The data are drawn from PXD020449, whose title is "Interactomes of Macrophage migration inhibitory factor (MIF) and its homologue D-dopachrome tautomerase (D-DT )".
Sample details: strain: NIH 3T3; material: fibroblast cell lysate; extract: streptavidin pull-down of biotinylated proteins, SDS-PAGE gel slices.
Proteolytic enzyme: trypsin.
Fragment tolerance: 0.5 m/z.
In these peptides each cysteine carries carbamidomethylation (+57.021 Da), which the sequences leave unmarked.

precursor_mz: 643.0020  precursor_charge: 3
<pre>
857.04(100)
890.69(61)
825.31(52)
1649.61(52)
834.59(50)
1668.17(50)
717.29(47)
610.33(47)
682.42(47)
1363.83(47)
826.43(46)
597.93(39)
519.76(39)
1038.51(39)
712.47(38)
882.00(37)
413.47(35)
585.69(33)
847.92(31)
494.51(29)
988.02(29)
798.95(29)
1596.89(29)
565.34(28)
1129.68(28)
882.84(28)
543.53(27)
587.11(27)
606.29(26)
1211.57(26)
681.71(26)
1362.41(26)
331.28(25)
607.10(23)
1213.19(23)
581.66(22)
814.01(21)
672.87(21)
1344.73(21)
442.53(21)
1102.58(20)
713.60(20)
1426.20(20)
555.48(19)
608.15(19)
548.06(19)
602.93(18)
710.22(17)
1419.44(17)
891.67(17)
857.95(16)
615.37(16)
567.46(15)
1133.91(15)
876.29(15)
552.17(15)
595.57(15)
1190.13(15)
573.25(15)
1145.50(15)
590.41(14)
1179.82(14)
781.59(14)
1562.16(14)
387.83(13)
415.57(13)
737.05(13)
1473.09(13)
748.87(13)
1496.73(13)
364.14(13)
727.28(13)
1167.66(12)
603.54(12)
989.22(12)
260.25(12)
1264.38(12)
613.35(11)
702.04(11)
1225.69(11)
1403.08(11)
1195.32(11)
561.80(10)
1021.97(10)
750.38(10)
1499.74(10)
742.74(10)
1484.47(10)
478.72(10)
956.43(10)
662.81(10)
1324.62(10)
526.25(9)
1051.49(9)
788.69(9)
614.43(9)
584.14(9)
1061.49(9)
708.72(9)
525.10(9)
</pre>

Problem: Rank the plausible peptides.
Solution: DVNTAVM(ox)ELLIM(ox)AYALK, probability 0.99

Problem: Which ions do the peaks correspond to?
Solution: 857.04 is y15++ | 825.31 is y7 | 834.59 is b15++ | 717.29 is b13++ | 712.47 is y6 | 882.00 is b16-H2O++ | 413.47 is y7++ | 494.51 is y4 | 798.95 is b14++ | 1596.89 is b14 | 565.34 is y5 | 331.28 is y3 | 1102.58 is b10 | 713.60 is y6 M+1 | 876.29 is b8 | 552.17 is b10++ | 260.25 is y2

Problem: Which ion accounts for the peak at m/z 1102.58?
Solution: m/z 1102.58 represents b10, namely the first 10 residues (DVNTAVMELL), charge 1+.

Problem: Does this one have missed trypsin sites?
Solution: No missed sites.

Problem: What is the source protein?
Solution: Phosphoribosyl pyrophosphate synthase-associated protein 1 (Prpsap1, Q9D0M1), residues 69 to 85.

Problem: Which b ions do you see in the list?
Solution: b8, b10, b13, b14 and b15.